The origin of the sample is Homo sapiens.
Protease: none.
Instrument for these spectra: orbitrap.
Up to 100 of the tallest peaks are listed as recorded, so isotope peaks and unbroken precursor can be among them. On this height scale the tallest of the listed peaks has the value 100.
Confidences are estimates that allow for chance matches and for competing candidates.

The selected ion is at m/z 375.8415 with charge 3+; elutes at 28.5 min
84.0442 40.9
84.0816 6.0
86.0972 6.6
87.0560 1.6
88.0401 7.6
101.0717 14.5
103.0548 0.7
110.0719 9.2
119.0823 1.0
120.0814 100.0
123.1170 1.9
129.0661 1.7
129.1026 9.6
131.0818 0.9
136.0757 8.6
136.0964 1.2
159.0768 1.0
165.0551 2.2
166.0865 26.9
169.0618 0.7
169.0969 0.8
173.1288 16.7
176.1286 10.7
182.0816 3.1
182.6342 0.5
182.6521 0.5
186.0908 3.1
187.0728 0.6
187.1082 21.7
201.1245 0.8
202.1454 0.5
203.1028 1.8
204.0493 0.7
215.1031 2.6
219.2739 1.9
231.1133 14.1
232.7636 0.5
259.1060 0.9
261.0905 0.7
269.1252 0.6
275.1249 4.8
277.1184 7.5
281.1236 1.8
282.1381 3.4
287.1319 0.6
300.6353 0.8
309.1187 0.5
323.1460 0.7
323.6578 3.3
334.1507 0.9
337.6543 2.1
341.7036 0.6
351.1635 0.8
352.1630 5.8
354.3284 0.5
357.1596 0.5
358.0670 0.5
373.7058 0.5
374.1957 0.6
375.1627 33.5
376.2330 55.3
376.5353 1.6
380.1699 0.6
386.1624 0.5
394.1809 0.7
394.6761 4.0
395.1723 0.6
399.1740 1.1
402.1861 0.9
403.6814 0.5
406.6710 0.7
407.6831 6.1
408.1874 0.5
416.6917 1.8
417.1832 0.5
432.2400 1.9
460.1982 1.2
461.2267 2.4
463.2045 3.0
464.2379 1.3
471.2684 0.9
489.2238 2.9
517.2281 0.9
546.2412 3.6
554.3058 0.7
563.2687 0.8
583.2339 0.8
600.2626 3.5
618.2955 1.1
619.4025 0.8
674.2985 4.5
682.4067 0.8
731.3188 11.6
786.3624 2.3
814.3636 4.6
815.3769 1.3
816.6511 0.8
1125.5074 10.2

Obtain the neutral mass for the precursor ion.
Applying (m/z − 1.00728) × 3 yields 1124.503 Da.

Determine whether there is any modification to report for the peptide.
No modifications to list.

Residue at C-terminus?
Phenylalanine (F).

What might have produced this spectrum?
1. DVHHGQGTQF | 0.99

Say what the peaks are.
84.0442 = immonium Q-NH3, 88.0401 = a1, 101.0717 = immonium Q, 110.0719 = immonium H, 120.0814 = immonium F, 131.0818 = internal GT-CO, 159.0768 = internal GT, 166.0865 = y1, 187.1082 = a2, 215.1031 = b2, 275.1249 = internal HH, 277.1184 = y2-NH3, 323.1460 = internal HGQ, 334.1507 = b3-H2O, 337.6543 = b6++, 352.1630 = b3, 357.1596 = b7-H2O++, 374.1957 = internal VHH, 380.1699 = internal HGQG, 407.6831 = b8-H2O++, 408.1874 = b8-H2O++ isotope, 416.6917 = b8++, 461.2267 = a4, 489.2238 = b4, 546.2412 = b5, 674.2985 = b6, 731.3188 = b7, 814.3636 = b8-H2O, 1125.5074 = precursor

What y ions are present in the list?
y1.